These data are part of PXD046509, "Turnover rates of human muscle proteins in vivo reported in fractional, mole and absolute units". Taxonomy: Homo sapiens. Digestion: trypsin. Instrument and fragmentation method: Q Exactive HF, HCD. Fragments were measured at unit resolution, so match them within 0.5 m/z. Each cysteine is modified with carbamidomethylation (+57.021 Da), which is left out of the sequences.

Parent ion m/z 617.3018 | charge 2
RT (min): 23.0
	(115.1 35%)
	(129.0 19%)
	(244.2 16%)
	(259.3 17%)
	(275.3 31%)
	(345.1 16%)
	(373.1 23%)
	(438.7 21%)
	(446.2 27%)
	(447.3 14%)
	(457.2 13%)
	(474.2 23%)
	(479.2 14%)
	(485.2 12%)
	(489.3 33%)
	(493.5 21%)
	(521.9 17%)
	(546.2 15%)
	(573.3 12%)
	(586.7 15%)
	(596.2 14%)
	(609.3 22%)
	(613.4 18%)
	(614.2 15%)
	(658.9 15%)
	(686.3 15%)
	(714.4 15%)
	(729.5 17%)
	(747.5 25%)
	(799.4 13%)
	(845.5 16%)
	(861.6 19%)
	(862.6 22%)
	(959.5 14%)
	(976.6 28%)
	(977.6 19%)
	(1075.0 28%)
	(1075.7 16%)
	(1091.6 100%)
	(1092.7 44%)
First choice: [+43.0058]-VDDNEETIKK
Certainty: 90%
Modifications: carbamylation on the N-terminus; Elemental formula: C50H84N14O22; Calculated monoisotopic mass: 1232.5885 Da; Error: +0.5 ppm; Bonds covered: 5 of 9; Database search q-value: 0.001; Species: Homo sapiens; Measured neutral mass: 1232.589 Da; Residues whose order the peaks leave open: E5-I8
Peak annotations:
	(115.1 35%) (a1)
	(129.0 19%) (unassigned)
	(244.2 16%) (unassigned)
	(259.3 17%) (unassigned)
	(275.3 31%) (y2)
	(345.1 16%) (a3)
	(373.1 23%) (b3)
	(438.7 21%) (unassigned)
	(446.2 27%) (unassigned)
	(447.3 14%) (unassigned)
	(457.2 13%) (unassigned)
	(474.2 23%) (unassigned)
	(479.2 14%) (unassigned)
	(485.2 12%) (unassigned)
	(489.3 33%) (unassigned)
	(493.5 21%) (unassigned)
	(521.9 17%) (unassigned)
	(546.2 15%) (unassigned)
	(573.3 12%) (unassigned)
	(586.7 15%) (unassigned)
	(596.2 14%) (unassigned)
	(609.3 22%) (unassigned)
	(613.4 18%) (unassigned)
	(614.2 15%) (unassigned)
	(658.9 15%) (unassigned)
	(686.3 15%) (unassigned)
	(714.4 15%) (unassigned)
	(729.5 17%) (y6-18)
	(747.5 25%) (y6)
	(799.4 13%) (unassigned)
	(845.5 16%) (unassigned)
	(861.6 19%) (y7)
	(862.6 22%) (unassigned)
	(959.5 14%) (b8 or y8-17)
	(976.6 28%) (y8)
	(977.6 19%) (y8+i)
	(1075.0 28%) (unassigned)
	(1075.7 16%) (unassigned)
	(1091.6 100%) (y9)
	(1092.7 44%) (y9+i)